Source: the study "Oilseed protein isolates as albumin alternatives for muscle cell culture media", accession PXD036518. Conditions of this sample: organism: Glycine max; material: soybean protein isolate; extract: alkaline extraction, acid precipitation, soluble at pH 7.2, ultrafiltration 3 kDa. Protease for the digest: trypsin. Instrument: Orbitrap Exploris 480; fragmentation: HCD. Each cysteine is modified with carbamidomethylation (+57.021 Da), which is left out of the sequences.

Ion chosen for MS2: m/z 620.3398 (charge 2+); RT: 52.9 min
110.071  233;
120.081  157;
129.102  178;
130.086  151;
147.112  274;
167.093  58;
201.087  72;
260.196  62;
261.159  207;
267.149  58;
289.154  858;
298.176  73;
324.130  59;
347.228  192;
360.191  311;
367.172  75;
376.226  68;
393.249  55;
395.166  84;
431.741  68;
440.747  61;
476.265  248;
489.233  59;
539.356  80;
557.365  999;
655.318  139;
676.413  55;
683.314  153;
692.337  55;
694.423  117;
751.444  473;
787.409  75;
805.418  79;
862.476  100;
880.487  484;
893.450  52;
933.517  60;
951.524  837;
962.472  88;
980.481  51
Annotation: 110.071 = Imm-H; 120.081 = Imm-F; 129.102 = y1-H2O; 130.086 = y1-NH3; 147.112 = y1; 201.087 = internal-AE; 260.196 = y2; 261.159 = a2; 289.154 = b2; 298.176 = internal-PLS; 324.130 = internal-EGH; 347.228 = y3; 360.191 = b3; 376.226 = y7²⁺; 395.166 = internal-AEGH; 431.741 = y8-H2O²⁺; 440.747 = y8²⁺; 476.265 = y9²⁺; 489.233 = b4; 539.356 = y5-H2O; 557.365 = y5; 655.318 = a6; 676.413 = y6-H2O; 683.314 = b6; 694.423 = y6; 751.444 = y7; 862.476 = y8-H2O; 880.487 = y8; 893.450 = b8; 933.517 = y9-H2O; 951.524 = y9; 962.472 = b9-H2O; 980.481 = b9
Match: (+27.99)-FIAEGHPLSLK
Estimated confidence: fair